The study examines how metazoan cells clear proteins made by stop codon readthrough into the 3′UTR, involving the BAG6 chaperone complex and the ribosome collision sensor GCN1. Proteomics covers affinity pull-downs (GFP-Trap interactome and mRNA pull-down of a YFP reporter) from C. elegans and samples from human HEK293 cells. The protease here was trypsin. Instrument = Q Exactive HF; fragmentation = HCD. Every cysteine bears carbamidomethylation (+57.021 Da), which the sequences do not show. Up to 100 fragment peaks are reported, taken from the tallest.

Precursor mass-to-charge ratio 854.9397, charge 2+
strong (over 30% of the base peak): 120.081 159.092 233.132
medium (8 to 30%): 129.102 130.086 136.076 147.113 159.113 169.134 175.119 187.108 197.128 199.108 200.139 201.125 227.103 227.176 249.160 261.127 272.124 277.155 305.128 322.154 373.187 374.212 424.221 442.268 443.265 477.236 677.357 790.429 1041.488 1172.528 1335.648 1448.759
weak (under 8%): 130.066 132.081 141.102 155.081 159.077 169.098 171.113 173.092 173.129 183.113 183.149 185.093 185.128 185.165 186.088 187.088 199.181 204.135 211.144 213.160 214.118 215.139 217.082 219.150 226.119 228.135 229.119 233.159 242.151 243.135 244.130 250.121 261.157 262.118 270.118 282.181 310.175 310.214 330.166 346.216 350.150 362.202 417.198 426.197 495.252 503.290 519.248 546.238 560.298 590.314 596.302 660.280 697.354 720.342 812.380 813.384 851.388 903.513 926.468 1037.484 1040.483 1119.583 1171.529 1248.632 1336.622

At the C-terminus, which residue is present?
K = lysine.

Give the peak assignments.
129.102 y1-H2O
130.086 y1-NH3
147.113 y1
197.128 b2-CH4SO
233.132 a2
244.130 y2-NH3
261.127 b2
261.157 y2
310.214 b3-CH4SO
330.166 int(ISE)
346.216 a3
362.202 y3
374.212 b3
417.198 int(ISES)
477.236 y4
560.298 y10++
590.314 y5
677.357 y6
790.429 y7
903.513 y8
1119.583 y10
1248.632 y11
1335.648 y12
1448.759 y13

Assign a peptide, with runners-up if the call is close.
M[Oxidation]IISESEILSLDTNK, probability 0.99

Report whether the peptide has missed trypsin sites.
None.

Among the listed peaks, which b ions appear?
b2 and b3.

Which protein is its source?
Peroxisome assembly protein 12 (prx-12, Q19189, Caenorhabditis elegans), residues 292 to 306.

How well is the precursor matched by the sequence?
Referenced to the computed m/z of 854.9373, the error is +2.8 ppm.